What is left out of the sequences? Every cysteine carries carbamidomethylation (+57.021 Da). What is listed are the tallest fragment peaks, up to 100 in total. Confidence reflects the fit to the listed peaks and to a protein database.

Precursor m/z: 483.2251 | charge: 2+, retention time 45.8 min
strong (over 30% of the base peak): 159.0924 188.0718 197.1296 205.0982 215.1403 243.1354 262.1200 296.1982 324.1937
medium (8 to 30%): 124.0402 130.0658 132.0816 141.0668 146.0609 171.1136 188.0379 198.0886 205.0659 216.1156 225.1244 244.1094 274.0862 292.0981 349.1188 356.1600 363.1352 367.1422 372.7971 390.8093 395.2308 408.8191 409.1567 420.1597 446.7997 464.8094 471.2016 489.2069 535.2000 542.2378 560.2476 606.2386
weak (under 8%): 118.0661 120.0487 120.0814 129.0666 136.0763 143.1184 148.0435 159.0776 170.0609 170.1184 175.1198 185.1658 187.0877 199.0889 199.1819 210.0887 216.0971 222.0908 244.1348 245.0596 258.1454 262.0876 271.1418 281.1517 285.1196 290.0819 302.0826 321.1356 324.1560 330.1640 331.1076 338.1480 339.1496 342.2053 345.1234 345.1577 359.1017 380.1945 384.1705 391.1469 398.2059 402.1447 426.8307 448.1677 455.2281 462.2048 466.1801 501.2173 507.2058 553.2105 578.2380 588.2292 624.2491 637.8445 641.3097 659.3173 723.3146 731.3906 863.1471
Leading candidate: ELVASGM[Oxidation]GW, secure, 99%
Modifications: oxidation on M7
Mass error: +3.3 ppm
Protein's organism: Homo sapiens
Peak identities: 159.0924 (imm. W); 187.0877 (y1-H2O); 198.0886 (int(ASG-H2O)); 205.0982 (y1); 215.1403 (a2); 216.0971 (int(ASG)); 225.1244 (b2-H2O); 243.1354 (b2); 244.1094 (y2-H2O); 258.1454 (int(VAS)); 262.0876 (int(GM[Oxidation]G)); 262.1200 (y2); 274.0862 (int(SGM[Oxidation]-H2O)); 292.0981 (int(SGM[Oxidation])); 324.1937 (b3-H2O); 342.2053 (b3); 345.1577 (y3-CH4SO); 349.1188 (int(SGM[Oxidation]G)); 363.1352 (int(ASGM[Oxidation])); 391.1469 (y3-H2O); 395.2308 (b4-H2O); 409.1567 (y3); 448.1677 (y4-H2O); 466.1801 (y4); 535.2000 (y5-H2O); 553.2105 (y5); 560.2476 (y6-CH4SO); 606.2386 (y6-H2O); 624.2491 (y6); 659.3173 (y7-CH4SO); 723.3146 (y7)

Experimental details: The material is from Homo sapiens. Spectra were acquired by HCD fragmentation.